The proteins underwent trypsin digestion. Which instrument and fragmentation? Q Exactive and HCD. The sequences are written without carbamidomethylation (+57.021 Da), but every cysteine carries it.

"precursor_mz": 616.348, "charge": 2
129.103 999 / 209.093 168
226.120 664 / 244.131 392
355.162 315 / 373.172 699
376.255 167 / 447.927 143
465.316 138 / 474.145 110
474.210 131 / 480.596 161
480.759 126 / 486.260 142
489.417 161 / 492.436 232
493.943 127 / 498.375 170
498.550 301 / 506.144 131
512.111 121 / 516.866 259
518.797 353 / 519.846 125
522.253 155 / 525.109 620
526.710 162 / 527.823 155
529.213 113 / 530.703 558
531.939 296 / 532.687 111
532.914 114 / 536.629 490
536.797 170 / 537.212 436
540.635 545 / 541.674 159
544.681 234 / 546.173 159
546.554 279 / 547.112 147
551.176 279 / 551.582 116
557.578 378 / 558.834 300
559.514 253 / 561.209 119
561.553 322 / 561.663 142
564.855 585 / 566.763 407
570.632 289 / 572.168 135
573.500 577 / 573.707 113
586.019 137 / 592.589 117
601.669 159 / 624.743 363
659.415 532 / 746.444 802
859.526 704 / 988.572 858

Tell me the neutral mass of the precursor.
A neutral mass of 1230.681 Da follows from (m/z − 1.00728) × 2.

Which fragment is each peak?
376.26 y3 +TKK | 659.42 y6 +PSV | 746.44 y7 +S | 859.53 y8 +I | 988.57 y9 +E | 558.83 y10^2+ +K | 244.13 b2 +DK | 373.17 b3 +E | 486.26 b4 +I | 129.10 y1-H2O | 226.12 b2-H2O | 355.16 b3-H2O

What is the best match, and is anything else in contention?
#1 DKEISPSVTKK (99%)

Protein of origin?
RING1 and YY1-binding protein (RYBP, Q8N488), residues 95 to 105.

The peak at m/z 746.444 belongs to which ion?
m/z 746.444 corresponds to y7, i.e. the last 7 residues (SPSVTKK), charge 1+.

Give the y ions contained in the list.
y3, y6, y7, y8, y9 and y10.